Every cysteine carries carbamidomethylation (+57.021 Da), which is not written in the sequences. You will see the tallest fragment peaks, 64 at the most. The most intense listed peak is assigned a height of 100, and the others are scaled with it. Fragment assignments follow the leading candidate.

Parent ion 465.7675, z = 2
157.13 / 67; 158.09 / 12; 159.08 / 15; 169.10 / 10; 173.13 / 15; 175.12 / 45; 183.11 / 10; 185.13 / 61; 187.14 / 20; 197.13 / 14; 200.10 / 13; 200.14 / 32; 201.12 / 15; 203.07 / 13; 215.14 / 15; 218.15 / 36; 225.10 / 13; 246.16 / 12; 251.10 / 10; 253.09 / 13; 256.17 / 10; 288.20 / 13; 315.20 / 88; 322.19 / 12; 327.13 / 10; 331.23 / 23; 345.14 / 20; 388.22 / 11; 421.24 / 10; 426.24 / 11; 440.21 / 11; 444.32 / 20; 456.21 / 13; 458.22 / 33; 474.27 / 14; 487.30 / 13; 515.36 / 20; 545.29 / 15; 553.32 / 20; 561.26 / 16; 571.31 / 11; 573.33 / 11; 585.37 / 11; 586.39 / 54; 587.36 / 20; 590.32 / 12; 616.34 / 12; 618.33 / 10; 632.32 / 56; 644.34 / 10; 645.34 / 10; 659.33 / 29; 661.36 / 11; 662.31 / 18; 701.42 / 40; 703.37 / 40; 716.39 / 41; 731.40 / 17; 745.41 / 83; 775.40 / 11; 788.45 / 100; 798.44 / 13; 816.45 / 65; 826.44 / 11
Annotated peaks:
200.14	y2-H2O
201.12	y2-NH3
218.15	y2
256.17	int AAL
327.13	b4-H2O
331.23	y3
345.14	b4
421.24	y9-H2O^2+
444.32	y4
515.36	y5
586.39	y6
701.42	y7
788.45	y8
Suggested sequence: AASDAALIAK (0.99)
Error: +2.4 ppm; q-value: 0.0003; Observed mass: 929.520 Da; Order not shown by the fragments: A9-K10
Likely also present: GVLTAEDAR (2+), giving y1 175.12, y2 246.16, y5 561.26, b6 571.31, y6 662.31, y7 775.40

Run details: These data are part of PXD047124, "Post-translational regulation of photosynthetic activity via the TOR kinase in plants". The sample derives from Nicotiana benthamiana. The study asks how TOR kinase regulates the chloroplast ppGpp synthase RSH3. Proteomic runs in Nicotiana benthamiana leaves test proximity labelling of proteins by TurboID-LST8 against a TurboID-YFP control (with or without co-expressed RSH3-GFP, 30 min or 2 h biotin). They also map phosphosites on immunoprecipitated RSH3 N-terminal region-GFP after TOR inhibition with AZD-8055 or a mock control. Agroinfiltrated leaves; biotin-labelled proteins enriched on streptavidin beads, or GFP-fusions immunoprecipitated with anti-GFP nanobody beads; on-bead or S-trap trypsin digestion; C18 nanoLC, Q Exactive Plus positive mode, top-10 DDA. Experimental condition: material: leaf; treatment: biotin labelling; time: 2 h; extract: streptavidin enrichment of biotinylated proteins. Peptides were generated by digestion with trypsin. Fragmented by HCD.